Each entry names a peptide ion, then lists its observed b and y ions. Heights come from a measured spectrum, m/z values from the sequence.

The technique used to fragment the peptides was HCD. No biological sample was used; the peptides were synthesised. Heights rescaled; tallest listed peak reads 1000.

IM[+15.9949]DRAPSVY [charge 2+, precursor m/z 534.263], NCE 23
182.081 ... 800 = y1
261.127 ... 40 = b2
281.150 ... 190 = y2
350.676 ... 30 = b6²⁺
376.154 ... 10 = b3
394.192 ... 250 = b7²⁺
443.726 ... 730 = b8²⁺
465.234 ... 100 = y4
477.721 ... 30 = y8²⁺
532.255 ... 30 = b4
536.271 ... 20 = y5
603.292 ... 170 = b5
692.373 ... 20 = y6
700.345 ... 20 = b6
787.377 ... 480 = b7
807.400 ... 230 = y7
886.445 ... 1000 = b8
954.435 ... 130 = y8

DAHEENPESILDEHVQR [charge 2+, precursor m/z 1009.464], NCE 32
175.119 ... 70 = y1
303.178 ... 80 = y2
324.130 ... 510 = b3
402.246 ... 80 = y3
453.173 ... 360 = b4
539.305 ... 180 = y4
582.215 ... 340 = b5
661.839 ... 20 = y11²⁺
668.347 ... 390 = y5
696.258 ... 370 = b6
783.374 ... 130 = y6
793.311 ... 30 = b7
847.903 ... 20 = y14²⁺
896.458 ... 210 = y7
916.432 ... 230 = y15²⁺
922.354 ... 40 = b8
951.951 ... 80 = y16²⁺
1096.575 ... 210 = y9
1122.470 ... 20 = b10
1225.617 ... 70 = y10
1235.554 ... 40 = b11
1322.670 ... 1000 = y11
1350.581 ... 50 = b12
1436.713 ... 330 = y12
1479.623 ... 20 = b13
1565.755 ... 300 = y13
1616.682 ... 20 = b14
1694.798 ... 210 = y14
1843.809 ... 10 = b16

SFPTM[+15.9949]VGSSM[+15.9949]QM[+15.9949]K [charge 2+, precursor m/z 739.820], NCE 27
235.108 ... 30 = b2
294.148 ... 10 = y2
523.719 ... 20 = y9²⁺
574.243 ... 30 = y10²⁺
622.770 ... 1000 = y11²⁺
656.274 ... 20 = y5
679.312 ... 20 = b6
696.304 ... 20 = y12²⁺
736.333 ... 50 = b7
743.306 ... 30 = y6
800.328 ... 150 = y7
899.396 ... 70 = y8
1046.432 ... 40 = y9
1147.479 ... 30 = y10
1244.532 ... 50 = y11

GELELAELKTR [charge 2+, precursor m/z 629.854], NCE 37
175.119 ... 170 = y1
187.071 ... 530 = b2
276.167 ... 110 = y2
300.155 ... 340 = b3
323.698 ... 10 = y5²⁺
359.216 ... 70 = y6²⁺
404.262 ... 160 = y3
415.758 ... 90 = y7²⁺
429.198 ... 120 = b4
480.280 ... 40 = y8²⁺
517.346 ... 390 = y4
536.822 ... 50 = y9²⁺
646.388 ... 400 = y5
717.425 ... 1000 = y6
830.509 ... 830 = y7
959.552 ... 530 = y8
1072.636 ... 160 = y9

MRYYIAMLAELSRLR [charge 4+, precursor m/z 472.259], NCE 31
175.119 ... 100 = y1
288.149 ... 40 = b2
288.203 ... 10 = y2
307.641 ... 20 = b4²⁺
319.866 ... 10 = y8³⁺
322.714 ... 70 = y5²⁺
364.183 ... 10 = b5²⁺
387.235 ... 80 = y6²⁺
399.702 ... 10 = b6²⁺
422.754 ... 590 = y7²⁺
451.212 ... 70 = b3
479.296 ... 980 = y8²⁺
531.336 ... 10 = y4
544.816 ... 850 = y9²⁺
580.334 ... 1000 = y10²⁺
585.663 ... 10 = y14³⁺
614.276 ... 480 = b4
636.876 ... 50 = y11²⁺
644.420 ... 20 = y5
727.360 ... 170 = b5
773.463 ... 10 = y6
798.397 ... 160 = b6
844.500 ... 20 = y7
929.437 ... 50 = b7